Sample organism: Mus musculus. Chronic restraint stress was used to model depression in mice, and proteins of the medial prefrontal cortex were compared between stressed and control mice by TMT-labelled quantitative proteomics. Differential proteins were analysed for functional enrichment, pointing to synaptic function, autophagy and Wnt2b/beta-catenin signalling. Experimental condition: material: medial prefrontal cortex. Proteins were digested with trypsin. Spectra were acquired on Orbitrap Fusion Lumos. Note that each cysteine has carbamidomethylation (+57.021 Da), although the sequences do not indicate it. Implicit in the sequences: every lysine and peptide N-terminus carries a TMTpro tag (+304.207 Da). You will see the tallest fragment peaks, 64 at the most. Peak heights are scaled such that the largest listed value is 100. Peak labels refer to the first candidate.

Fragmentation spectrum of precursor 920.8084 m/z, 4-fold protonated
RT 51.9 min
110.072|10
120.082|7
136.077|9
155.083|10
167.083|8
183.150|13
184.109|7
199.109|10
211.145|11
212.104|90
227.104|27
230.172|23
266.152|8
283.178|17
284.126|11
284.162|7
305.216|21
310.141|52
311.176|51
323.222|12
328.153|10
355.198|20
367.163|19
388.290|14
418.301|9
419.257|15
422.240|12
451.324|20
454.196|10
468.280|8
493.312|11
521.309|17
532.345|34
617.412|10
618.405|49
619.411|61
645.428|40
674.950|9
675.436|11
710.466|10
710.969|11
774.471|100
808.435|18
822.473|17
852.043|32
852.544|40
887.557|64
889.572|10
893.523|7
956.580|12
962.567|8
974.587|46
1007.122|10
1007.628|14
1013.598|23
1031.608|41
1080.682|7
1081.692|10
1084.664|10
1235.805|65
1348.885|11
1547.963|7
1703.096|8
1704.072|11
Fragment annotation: 451.324 y1; 619.411 y3; 1235.805 y6; 618.405 y6++; 1348.885 y7; 674.950 y7++; 710.466 y8++; 1703.096 y11; 852.043 y11++; 1007.122 y14++; 419.257 b1; 532.345 b2; 645.428 b3; 774.471 b4; 887.557 b5; 974.587 b6; 1031.608 b7; 956.580 b6-H2O; 1013.598 b7-H2O; 155.083 int. GP; 183.150 int. PL-CO; 184.109 int. PN-CO; 199.109 int. PE-CO; 211.145 int. PL; 212.104 int. PN; 227.104 int. PE; 266.152 int. VPS-H2O; 284.126 int. GPE; 284.162 int. VPS; 310.141 int. PET-H2O; 328.153 int. PET; 355.198 int. ISGP; 422.240 int. PLPN; 468.280 int. PSVAL; 521.309 int. PLPNV; 305.216 intact tag; 710.969 y8++ isotope; 852.544 y11++ isotope; 1007.628 y14++ isotope
Peptide candidates:
1. NLLEISGPETVPLPNVPSVALPSKPAK [0.99]
Calculated monoisotopic mass: 3679.1746 Da
Cleavages seen: 14 of 26
Order not shown by the fragments: P8-L13, P14-V16, P17-V19, P22-K24, P25-A26